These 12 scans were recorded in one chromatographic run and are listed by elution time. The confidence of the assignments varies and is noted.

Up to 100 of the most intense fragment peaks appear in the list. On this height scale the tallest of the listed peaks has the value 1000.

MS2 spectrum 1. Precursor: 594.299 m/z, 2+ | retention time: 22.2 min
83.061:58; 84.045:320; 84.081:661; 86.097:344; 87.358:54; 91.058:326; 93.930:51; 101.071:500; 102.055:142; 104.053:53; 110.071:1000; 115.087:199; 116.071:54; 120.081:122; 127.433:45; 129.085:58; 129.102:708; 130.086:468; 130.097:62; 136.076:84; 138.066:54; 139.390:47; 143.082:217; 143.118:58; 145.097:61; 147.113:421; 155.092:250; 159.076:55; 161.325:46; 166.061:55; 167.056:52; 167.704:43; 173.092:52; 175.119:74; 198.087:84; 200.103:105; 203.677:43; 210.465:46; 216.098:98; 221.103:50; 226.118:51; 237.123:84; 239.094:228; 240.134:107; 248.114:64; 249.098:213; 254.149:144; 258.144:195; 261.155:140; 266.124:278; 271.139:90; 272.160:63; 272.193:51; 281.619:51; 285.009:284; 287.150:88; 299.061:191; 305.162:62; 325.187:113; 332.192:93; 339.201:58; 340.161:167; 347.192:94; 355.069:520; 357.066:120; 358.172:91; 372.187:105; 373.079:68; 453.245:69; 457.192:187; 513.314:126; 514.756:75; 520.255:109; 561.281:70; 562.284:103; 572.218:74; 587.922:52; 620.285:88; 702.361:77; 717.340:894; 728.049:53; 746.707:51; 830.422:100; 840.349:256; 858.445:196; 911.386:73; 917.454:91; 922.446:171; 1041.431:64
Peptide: AAQSLPTEENK
Confidence: very strong
Formula: C49H82N14O20; Monoisotopic mass: 1186.5830 Da; Organism: Sparus aurata
Peak identities:
ion	m/z
y1+	147.113
y2+	261.155
y5+	620.285
y6+	717.340
y7+	830.422
y8+	917.454
b2+	143.082
b3+	271.139
b4+	358.172
y1-H2O+	129.102
y1-NH3+	130.086
y3-H2O+	372.187
b4-H2O+	340.161
b5-H2O+	453.245
a2+	115.087
internal PTEE	457.192
Imm-E-H2O	84.045
Imm-K-NH3	84.081
Imm-L/I	86.097
Imm-Q	101.071
Imm-E	102.055

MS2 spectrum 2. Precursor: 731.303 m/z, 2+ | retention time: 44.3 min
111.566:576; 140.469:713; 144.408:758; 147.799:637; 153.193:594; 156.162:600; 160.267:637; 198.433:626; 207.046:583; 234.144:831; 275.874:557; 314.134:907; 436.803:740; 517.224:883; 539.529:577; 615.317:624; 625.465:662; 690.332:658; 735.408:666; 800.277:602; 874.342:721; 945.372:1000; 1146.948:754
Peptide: [+42.0106]-STTNAAC[+57.0215]EGMYSK
Confidence: strong
Formula: C58H92N16O24S2; Monoisotopic mass: 1460.5912 Da; Organism: Sparus aurata
Peak identities:
ion	m/z
y2+	234.144
y7+	874.342
y8+	945.372
b5+	517.224
b3-H2O+	314.134

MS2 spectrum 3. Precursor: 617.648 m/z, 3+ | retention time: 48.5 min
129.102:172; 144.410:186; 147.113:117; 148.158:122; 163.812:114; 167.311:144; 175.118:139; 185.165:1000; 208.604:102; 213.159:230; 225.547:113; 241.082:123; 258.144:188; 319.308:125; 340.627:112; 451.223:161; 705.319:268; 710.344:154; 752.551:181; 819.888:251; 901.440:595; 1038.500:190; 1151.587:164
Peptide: VLGTEEALHPVHYEEK
Confidence: strong
Formula: C83H127N21O27; Monoisotopic mass: 1849.9210 Da; Organism: Sparus aurata
Peak identities:
ion	m/z
y1+	147.113
y5+	705.319
y7+	901.440
y7++	451.223
y8+	1038.500
y9+	1151.587
y14++	819.888
b2+	213.159
y1-H2O+	129.102
y2-H2O+	258.144
a2+	185.165

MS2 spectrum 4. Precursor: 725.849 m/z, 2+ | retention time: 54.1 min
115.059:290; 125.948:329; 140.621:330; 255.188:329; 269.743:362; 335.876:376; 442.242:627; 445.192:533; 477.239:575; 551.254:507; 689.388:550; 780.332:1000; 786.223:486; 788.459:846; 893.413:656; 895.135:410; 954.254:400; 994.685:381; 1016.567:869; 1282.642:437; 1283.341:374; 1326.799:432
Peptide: ISEDLLSENSESK
Confidence: strong
Formula: C59H99N15O27; Monoisotopic mass: 1449.6835 Da; Organism: Sparus aurata
Peak identities:
ion	m/z
y7+	780.332
y8+	893.413
b4+	445.192
Probably co-isolated: GQIHDIVLVGGSTR, charge 2, m/z 726.40; its peaks: y5+ 477.239, b5+ 551.254, y8+ 788.459, y10+ 1016.567

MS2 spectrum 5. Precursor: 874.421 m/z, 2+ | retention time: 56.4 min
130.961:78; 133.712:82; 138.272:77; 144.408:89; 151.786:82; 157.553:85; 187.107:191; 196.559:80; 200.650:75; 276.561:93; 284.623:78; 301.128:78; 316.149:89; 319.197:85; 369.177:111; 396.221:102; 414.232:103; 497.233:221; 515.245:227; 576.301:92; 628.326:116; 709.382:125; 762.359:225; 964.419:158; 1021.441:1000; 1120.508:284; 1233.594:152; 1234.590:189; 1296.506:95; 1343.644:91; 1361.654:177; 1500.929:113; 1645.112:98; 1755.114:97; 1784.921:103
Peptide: DVTAGALVGSDGEEQTAK
Confidence: very strong
Formula: C71H118N20O31; Monoisotopic mass: 1746.8272 Da; Organism: Sparus aurata
Peak identities:
ion	m/z
y3+	319.197
y5+	576.301
y7+	762.359
y9+	964.419
y10+	1021.441
y11+	1120.508
y12+	1233.594
y14+	1361.654
b3+	316.149
b6+	515.245
b7+	628.326
y14-H2O+	1343.644
b4-H2O+	369.177
b6-H2O+	497.233
b8-H2O+	709.382
a2+	187.107
y12+ isotope	1234.590

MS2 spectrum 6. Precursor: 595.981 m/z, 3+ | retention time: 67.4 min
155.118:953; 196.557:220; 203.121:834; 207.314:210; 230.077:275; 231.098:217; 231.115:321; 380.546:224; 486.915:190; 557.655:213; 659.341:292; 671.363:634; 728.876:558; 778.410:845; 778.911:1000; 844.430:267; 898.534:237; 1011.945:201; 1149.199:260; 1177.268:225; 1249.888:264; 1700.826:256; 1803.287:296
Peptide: VMVDNLALRDGQEGIR
Confidence: strong
Formula: C74H128N24O25S; Monoisotopic mass: 1784.9203 Da; Organism: Sparus aurata
Peak identities:
ion	m/z
y6+	659.341
y12++	671.363
y13++	728.876
y14++	778.410
b2+	231.115
a2+	203.121
y14++ isotope	778.911

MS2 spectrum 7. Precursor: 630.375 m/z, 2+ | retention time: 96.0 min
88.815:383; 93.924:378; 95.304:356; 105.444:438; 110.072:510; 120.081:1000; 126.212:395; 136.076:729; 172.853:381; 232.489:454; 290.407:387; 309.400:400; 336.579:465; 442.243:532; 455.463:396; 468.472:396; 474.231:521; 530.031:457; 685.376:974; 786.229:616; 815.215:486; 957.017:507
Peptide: VDRGRTITITK
Confidence: weak
Peak identities:
ion	m/z
b6+	685.376

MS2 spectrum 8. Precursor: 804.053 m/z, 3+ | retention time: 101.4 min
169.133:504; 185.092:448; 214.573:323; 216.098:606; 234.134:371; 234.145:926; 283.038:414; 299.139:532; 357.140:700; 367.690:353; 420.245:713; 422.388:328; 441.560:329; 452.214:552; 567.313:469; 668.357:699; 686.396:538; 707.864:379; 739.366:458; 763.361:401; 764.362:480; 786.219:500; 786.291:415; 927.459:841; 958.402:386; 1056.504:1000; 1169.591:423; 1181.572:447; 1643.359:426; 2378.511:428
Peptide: SQSEGPVVTPSGDIEMQTFSVSK
Confidence: strong
Formula: C102H164N26O39S; Monoisotopic mass: 2409.1370 Da; Organism: Sparus aurata
Peak identities:
ion	m/z
y2+	234.145
y4+	420.245
y5+	567.313
y6+	668.357
y8+	927.459
y9+	1056.504
y10+	1169.591
y14++	763.361
b2+	216.098
internal PSGD	357.140

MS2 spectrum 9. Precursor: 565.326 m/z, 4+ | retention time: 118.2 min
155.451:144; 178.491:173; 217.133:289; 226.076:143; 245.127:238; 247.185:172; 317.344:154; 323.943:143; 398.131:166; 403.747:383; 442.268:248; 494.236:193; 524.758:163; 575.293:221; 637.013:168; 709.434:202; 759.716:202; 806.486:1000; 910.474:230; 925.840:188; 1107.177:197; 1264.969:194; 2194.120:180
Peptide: EAGVHVFLGVPFAKPPVGPALR
Confidence: weak
Peak identities:
ion	m/z
y7+	709.434
y8+	806.486
y8++	403.747
b5+	494.236
b9+	910.474
b6-H2O+	575.293
internal PF-CO	217.133
internal PF	245.127

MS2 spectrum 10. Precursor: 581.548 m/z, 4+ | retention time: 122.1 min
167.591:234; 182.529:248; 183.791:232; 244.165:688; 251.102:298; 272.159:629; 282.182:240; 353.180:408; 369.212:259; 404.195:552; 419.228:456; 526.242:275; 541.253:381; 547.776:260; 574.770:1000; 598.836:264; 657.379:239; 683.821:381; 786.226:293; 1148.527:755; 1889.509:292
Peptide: TGIFVPTGLAAFPHELMHC[+57.0215]PK
Confidence: strong
Formula: C107H163N27O27S2; Monoisotopic mass: 2322.1653 Da; Organism: Sparus aurata
Peak identities:
ion	m/z
y2+	244.165
y3+	404.195
y4+	541.253
y8++	526.242
y9+	1148.527
y9++	574.770
y11++	683.821
b3+	272.159
b4+	419.228
internal PTGL	369.212

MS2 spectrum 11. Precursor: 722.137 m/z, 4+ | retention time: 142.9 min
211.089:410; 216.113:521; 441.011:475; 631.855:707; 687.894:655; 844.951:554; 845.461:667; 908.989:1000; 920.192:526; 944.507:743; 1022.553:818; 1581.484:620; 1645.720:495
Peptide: GWGESVIIGVAGAGQEISTRPFQLVTGR
Confidence: weak
Peak identities:
ion	m/z
y12++	687.894
y15++	844.951
y17++	908.989
y18++	944.507
y20++	1022.553
a2+	216.113

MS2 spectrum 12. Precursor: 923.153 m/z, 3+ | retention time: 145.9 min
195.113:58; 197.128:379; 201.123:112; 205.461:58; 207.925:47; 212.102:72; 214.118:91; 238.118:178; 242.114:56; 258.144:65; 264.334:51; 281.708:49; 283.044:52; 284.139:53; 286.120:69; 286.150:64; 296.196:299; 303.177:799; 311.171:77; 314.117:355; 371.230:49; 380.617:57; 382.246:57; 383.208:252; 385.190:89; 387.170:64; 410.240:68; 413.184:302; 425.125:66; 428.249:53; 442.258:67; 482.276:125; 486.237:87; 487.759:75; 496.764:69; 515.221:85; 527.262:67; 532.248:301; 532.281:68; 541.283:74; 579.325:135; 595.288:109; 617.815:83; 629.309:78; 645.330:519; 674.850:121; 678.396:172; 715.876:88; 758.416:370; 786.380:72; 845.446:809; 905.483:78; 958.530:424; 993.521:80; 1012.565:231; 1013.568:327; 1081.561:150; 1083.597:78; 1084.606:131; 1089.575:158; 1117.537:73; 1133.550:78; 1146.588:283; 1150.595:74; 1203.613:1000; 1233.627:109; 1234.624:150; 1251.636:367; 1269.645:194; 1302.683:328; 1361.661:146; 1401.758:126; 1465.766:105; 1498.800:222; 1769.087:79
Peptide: VPVPWVSGTSASTPVVGGMLSLINDQR
Confidence: very strong
Formula: C122H199N33O38S; Monoisotopic mass: 2766.4375 Da; Organism: Sparus aurata
Peak identities:
ion	m/z
y2+	303.177
y4+	532.248
y5+	645.330
y6+	758.416
y7+	845.446
y8+	958.530
y9+	1089.575
y10+	1146.588
y11+	1203.613
y12+	1302.683
y13+	1401.758
y14+	1498.800
b2+	197.128
b3+	296.196
b5+	579.325
b6+	678.396
b11+	1081.561
b13+	1269.645
b15+	1465.766
y2-NH3+	286.150
y4-NH3+	515.221
b9-H2O+	905.483
b12-H2O+	1150.595
b13-H2O+	1251.636
internal LS	201.123
internal VGG	214.118
internal PW	284.139
internal VPW	383.208
internal PVVGG	410.240
internal SLIN	428.249
internal VPWV	482.276
internal PWVSG	527.262
internal PVVGGM	541.283

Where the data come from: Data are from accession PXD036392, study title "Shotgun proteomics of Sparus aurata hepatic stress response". Sampled organism(s): Sparus aurata. The sample: material: liver; trial: overcrowding; time: 54 days. The proteins had been digested by trypsin. Source instrument: Q Exactive.